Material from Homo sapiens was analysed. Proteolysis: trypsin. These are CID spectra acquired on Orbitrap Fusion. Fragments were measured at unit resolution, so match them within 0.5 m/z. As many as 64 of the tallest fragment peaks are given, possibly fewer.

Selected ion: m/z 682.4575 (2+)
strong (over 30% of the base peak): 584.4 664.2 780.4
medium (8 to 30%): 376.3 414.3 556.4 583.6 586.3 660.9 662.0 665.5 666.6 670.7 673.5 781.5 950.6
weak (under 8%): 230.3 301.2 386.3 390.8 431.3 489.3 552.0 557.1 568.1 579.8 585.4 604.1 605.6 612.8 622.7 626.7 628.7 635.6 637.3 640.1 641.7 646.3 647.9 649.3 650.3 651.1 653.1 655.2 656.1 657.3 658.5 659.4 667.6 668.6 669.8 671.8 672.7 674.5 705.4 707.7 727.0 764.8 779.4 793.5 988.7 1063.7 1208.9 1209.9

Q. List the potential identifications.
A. (tmt)-ALK(ac)PPPIK(tmt)
How sure: almost certain, 99%
Other possibilities: none found

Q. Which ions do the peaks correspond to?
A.
b1	301.2
y1	376.3
a2	386.3
y5(2+)	390.8
b2	414.3
y2	489.3
a3	556.4
b3	584.4
b3+i	585.4
y3	586.3
precursor-H2O(2+)	673.5
y5	780.4
y5+i	781.5
y6	950.6
b7	988.7
y7	1063.7

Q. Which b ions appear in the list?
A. b1, b2, b3 and b7.

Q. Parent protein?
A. X-ray repair cross-complementing protein 6 (XRCC6, P12956), residues 280 to 287.

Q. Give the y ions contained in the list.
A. y1, y2, y3, y5, y6 and y7.

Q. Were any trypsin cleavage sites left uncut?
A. No site was missed.